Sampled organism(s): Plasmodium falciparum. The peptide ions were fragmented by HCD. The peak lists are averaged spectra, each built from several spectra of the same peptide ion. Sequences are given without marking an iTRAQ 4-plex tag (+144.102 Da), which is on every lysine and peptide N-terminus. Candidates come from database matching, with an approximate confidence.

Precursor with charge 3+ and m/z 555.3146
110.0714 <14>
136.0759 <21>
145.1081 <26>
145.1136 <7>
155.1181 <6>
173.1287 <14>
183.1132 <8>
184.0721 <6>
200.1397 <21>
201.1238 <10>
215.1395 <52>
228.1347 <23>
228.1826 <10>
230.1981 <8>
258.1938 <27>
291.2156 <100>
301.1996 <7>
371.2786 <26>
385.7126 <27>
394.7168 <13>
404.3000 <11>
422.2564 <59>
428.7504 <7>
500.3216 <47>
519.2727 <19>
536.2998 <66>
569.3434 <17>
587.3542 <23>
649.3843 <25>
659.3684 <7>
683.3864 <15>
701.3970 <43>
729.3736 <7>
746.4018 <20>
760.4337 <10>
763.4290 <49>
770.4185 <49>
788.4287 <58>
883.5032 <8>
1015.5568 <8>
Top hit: LIESNSINLNMK
Estimated confidence: 0.99
PTMs: only the fixed ones
Annotation: cleaved tag = 145.11 | internal-SI-CO = 173.13 | internal-SI-H2O = 183.11 | internal-IN-CO = 200.14 | internal-SI = 201.12 | internal-IN = 228.13 | a1+ = 230.20 | b1+ = 258.19 | y1+ = 291.22 | b2+ = 371.28 | y2+ = 422.26 | b3+ = 500.32 | y3-NH3+ = 519.27 | y3+ = 536.30 | b4-H2O+ = 569.34 | b4+ = 587.35 | y4+ = 649.38 | b5-H2O+ = 683.39 | b5+ = 701.40 | y5-NH3+ = 746.40 | a6+ = 760.43 | y5+ = 763.43 | b6-H2O+ = 770.42 | b6+ = 788.43 | b7-H2O+ = 883.50 | b8+ = 1015.56